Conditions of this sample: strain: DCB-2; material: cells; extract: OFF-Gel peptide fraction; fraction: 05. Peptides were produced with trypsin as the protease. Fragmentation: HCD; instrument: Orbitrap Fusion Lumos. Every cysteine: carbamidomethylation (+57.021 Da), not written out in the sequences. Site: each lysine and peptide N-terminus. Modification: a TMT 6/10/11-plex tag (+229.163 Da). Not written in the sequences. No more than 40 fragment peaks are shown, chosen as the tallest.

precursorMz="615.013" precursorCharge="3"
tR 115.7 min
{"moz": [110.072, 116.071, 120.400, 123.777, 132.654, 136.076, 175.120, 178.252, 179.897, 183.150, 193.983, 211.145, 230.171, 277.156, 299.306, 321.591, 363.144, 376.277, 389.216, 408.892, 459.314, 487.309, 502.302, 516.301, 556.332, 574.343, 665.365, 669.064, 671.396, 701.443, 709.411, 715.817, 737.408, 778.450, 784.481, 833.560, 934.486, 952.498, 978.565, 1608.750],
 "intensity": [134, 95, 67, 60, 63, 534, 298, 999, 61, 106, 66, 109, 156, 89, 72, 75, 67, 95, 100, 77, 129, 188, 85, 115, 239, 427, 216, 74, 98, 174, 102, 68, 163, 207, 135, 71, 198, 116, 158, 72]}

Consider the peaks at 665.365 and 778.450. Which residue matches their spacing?
Measured gap 113.085 versus residue mass 113.084: a match to leucine or isoleucine (L/I).

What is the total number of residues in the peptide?
A total of 14 residues.

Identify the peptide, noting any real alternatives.
SGISYQSLIYLVDR - almost certain, 99%

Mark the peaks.
136.076 (imm. Y), 175.120 (y1), 230.171 (intact tag), 277.156 (int(IY)), 389.216 (y3), 459.314 (a3), 487.309 (b3), 502.302 (y4), 556.332 (b4-H2O), 574.343 (b4), 665.365 (y5), 709.411 (a5), 737.408 (b5), 778.450 (y6), 934.486 (b7-H2O), 952.498 (b7), 978.565 (y8)

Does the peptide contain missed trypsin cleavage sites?
It has none.

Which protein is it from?
D-lactate dehydrogenase (cytochrome) (Dhaf_3228, B8G1J4), residues 959 to 972.